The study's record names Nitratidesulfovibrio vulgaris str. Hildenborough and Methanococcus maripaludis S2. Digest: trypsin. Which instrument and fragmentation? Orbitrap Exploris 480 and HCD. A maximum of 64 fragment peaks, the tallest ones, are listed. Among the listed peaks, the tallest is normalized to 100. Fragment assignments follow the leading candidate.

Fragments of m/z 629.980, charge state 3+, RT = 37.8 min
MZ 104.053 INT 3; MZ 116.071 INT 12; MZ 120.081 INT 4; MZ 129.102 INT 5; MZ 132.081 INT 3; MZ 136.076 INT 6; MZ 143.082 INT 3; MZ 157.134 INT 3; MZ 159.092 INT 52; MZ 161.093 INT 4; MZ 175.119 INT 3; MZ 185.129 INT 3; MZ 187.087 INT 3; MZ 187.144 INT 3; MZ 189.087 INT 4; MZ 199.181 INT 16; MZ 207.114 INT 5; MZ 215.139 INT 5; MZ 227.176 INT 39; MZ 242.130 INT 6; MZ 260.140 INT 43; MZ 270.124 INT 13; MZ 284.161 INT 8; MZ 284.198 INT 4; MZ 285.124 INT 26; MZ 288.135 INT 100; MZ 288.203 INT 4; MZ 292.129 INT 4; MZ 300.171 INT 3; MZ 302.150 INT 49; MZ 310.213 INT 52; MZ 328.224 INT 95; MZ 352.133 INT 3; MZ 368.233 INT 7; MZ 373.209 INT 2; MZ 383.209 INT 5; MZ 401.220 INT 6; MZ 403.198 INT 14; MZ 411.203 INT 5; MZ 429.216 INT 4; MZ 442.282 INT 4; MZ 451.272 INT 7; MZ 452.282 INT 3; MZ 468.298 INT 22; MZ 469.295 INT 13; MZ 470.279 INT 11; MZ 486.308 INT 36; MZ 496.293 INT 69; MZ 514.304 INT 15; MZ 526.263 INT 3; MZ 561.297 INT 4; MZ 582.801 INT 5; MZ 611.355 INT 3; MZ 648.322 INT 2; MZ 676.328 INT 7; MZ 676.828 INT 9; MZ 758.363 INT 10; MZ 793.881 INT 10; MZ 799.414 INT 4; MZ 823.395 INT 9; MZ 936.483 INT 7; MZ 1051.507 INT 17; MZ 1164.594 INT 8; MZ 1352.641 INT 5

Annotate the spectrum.
175.12 is y1 | 561.30 is y4 | 676.33 is y5 | 823.40 is y6 | 936.48 is y7 | 1051.51 is y8 | 526.26 is y8(2+) | 1164.59 is y9 | 582.80 is y9(2+) | 648.32 is y10(2+) | 1352.64 is y11 | 676.83 is y11(2+) | 758.36 is y12(2+) | 793.88 is y13(2+) | 189.09 is b2 | 373.21 is b4 | 403.20 is y6-18(2+) | 284.16 is b3-18 | 161.09 is a2 | 104.05 is imm M | 120.08 is imm F | 136.08 is imm Y

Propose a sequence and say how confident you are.
STIAYGMIDLFDEEKR (confidence 99%)

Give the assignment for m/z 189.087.
The ion b2 gives the peak at m/z 189.087; it corresponds to the first 2 residues (ST), charge 1+.

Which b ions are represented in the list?
b2 and b4.

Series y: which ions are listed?
y1, y4, y5, y6, y7, y8, y9, y10, y11, y12 and y13.